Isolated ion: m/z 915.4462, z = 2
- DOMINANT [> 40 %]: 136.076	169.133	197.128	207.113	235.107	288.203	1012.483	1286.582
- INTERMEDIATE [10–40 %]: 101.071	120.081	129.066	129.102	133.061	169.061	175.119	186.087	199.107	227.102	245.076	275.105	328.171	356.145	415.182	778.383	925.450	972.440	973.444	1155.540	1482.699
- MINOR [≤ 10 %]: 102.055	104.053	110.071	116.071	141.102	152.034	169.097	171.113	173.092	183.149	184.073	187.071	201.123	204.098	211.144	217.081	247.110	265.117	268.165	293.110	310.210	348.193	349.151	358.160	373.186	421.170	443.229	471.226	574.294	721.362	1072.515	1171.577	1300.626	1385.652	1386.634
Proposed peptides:
#1 AYLPVME(me)SFGFNGDLR | good
Elemental formula: C84H124N20O24S | Precursor error: -2.2 ppm | Matched intensity: 68% | Backbone bonds with an ion: 12 of 15 | Protein: Elongation factor 2 (cot-3, Q96X45) | Protein's organism: Neurospora crassa | Observed mass: 1828.878 Da | Stretches of unproven order: A1-Y2, N12-D14
Explained peaks:
y1	175.119
y2	288.203
y5	574.294
y6	721.362
y7	778.383
y8	925.450
y9	1012.483
y10	1155.540
y11	1286.582
y12	1385.652
y13	1482.699
b2	235.107
b3	348.193
y4-NH3	443.229
a2	207.113
internal-PV-CO	169.133
internal-LP-CO	183.149
internal-PV	197.128
internal-LP	211.144
internal-ME(me)-CO	247.110
internal-ME(me)	275.105
internal-LPV	310.210
internal-PVM	328.171
internal-PVME(me)	471.226
imm M	104.053
imm F	120.081
imm Y	136.076

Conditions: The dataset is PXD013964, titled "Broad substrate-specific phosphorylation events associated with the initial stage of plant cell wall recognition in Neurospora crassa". Sample origin: Neurospora crassa. The sample: strain: FGSC 2489; genotype: wild type; medium: Vogel's salts, pre-grown on 2% sucrose; treatment: glucomannodextrins; dose: 2 mM; time: 2 minute. The peptides result from digestion with trypsin. Which instrument? Q Exactive.